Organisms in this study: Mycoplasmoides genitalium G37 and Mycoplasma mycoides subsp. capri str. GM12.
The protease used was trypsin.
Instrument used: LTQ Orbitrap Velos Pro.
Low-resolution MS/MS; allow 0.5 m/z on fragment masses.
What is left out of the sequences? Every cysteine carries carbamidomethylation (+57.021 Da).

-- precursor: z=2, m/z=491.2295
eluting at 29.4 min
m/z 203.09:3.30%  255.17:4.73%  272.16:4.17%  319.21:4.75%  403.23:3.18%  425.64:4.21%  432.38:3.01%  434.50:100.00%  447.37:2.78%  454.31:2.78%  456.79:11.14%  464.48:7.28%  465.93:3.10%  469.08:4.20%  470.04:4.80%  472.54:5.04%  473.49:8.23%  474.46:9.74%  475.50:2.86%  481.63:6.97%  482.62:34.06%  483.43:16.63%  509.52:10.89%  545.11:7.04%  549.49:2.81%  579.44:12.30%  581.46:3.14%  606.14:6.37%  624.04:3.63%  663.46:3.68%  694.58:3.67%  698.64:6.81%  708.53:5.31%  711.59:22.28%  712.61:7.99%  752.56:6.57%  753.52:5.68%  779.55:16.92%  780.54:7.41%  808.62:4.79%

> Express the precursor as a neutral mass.
980.444 Da, which is the difference m/z − 1.00728 multiplied by 2.

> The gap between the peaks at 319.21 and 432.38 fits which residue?
Subtraction gives 113.17, which matches the residue mass of leucine or isoleucine (L/I) (113.08).

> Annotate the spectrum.
319.21 y3+ +GDK; 432.38 y4+ +I; 579.44 y5+ +F; 708.53 y6+ +E; 779.55 y7+ +A; 203.09 b2+ +SD; 403.23 b4+ +AE; 663.46 b6+ +FI; 482.62 p-H2O++; 780.54 y7+ isotope

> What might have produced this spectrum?
SDAEFIGDK, very high

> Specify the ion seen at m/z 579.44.
Assignment for m/z 579.44: y5+, i.e. the last 5 residues (FIGDK), charge 1+.